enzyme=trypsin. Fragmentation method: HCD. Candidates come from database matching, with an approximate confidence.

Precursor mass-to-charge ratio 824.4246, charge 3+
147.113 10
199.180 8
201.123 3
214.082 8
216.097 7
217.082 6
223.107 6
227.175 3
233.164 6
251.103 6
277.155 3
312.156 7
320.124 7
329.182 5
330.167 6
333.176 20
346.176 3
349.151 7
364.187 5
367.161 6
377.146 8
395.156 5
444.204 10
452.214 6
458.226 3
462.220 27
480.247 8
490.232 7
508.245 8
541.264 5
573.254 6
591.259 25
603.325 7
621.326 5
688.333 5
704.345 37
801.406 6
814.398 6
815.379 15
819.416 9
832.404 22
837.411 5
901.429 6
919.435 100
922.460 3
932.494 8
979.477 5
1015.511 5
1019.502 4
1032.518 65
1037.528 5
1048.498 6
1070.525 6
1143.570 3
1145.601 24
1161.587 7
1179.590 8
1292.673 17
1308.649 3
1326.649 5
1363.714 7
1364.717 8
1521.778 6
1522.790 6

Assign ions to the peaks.
147.11 [y1], 333.18 [y3], 462.22 [y4], 591.26 [y5], 704.35 [y6], 832.40 [y7], 919.44 [y8], 1032.52 [y9], 1145.60 [y10], 1292.67 [y11], 1363.71 [y12], 1521.78 [y14], 395.16 [b4], 508.25 [b5], 621.33 [b6], 1179.59 [b12], 1326.65 [b13], 444.20 [y4-18], 573.25 [y5-18], 814.40 [y7-18], 815.38 [y7-17], 901.43 [y8-18], 214.08 [b3-18], 377.15 [b4-18], 490.23 [b5-18], 1019.50 [b10-18], 1161.59 [b12-18], 1308.65 [b13-18], 367.16 [a4], 480.25 [a5], 199.18 [internal LL-28], 201.12 [internal LS], 216.10 [internal SQ], 217.08 [internal SE], 223.11 [internal SY-28], 227.18 [internal LL], 251.10 [internal SY], 277.16 [internal YL], 312.16 [internal LSE-18], 329.18 [internal LSQ], 330.17 [internal LSE], 346.18 [internal SYL-18], 364.19 [internal SYL], 458.23 [internal SQLE], 1364.72 [y12 13C], 1522.79 [y14 13C]

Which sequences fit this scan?
* GSSYLLSELSAAFLLSQLEEGEK, 0.99

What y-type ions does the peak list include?
y1, y3, y4, y5, y6, y7, y8, y9, y10, y11, y12 and y14.

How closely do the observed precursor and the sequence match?
Calculation gives m/z 824.4232, hence an error of +1.6 ppm.

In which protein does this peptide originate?
dTDP-4-amino-4,6-dideoxygalactose transaminase (B9G79_09730, A0A1Z3N8N5, Bdellovibrio bacteriovorus), residues 230 to 252.

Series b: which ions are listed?
b4, b5, b6, b12 and b13.